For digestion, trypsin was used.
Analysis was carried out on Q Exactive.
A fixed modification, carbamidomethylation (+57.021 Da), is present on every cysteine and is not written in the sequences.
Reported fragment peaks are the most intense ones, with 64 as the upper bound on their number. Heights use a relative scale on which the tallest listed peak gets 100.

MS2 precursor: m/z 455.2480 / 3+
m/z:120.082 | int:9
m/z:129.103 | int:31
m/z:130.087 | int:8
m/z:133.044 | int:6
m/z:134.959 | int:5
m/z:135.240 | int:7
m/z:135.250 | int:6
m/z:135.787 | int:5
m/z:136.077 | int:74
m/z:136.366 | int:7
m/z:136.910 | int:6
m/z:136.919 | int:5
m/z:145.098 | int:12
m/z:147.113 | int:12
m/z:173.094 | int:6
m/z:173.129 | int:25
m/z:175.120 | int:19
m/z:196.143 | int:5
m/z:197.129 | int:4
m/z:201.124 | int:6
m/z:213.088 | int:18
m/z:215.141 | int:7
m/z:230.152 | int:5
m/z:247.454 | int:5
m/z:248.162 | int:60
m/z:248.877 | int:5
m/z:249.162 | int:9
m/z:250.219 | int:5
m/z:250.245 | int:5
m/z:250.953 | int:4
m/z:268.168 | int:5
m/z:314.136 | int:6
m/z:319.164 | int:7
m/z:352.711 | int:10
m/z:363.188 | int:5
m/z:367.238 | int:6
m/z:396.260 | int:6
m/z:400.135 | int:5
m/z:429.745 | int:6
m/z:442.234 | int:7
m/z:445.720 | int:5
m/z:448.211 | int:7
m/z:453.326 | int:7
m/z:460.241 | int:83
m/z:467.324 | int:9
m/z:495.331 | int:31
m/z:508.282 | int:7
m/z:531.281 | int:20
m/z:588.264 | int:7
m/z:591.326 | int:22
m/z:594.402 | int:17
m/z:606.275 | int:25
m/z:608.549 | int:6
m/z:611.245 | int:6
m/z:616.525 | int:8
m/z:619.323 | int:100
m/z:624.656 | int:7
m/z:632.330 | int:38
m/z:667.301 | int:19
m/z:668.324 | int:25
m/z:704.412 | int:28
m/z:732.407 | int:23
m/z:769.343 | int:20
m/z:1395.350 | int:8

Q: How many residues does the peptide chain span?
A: Peptide length = 12 residues.

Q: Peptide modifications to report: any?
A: Nope.

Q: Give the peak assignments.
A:
| m/z | ion |
|---|---|
| 147.113 | y1 |
| 248.162 | y2 |
| 363.188 | y3 |
| 460.241 | y4 |
| 531.281 | y5 |
| 632.330 | y6 |
| 619.323 | b5 |
| 732.407 | b6 |
| 129.103 | y1-H2O |
| 130.087 | y1-NH3 |
| 230.152 | y2-H2O |
| 173.094 | y3-H2O²⁺ |
| 442.234 | y4-H2O |
| 591.326 | a5 |
| 704.412 | a6 |
| 197.129 | int(IT-H2O) |
| 213.088 | int(PD) |
| 215.141 | int(IT) |
| 314.136 | int(PDT) |
| 136.077 | imm. Y |

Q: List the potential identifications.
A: IREYGITAPDTK
Confidence in the match: 0.99

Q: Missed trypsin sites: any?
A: Missed sites: 1, after R2.

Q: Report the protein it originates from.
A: Glycine--tRNA ligase, mitochondrial 1 (At1g29880, O23627), residues 255 to 266; number of other genes with the same peptide: 3.

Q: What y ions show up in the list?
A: y1, y2, y3, y4, y5 and y6.

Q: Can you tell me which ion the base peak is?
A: Ion b5 is the peak at m/z 619.323: the first 5 residues (IREYG), charge 1+.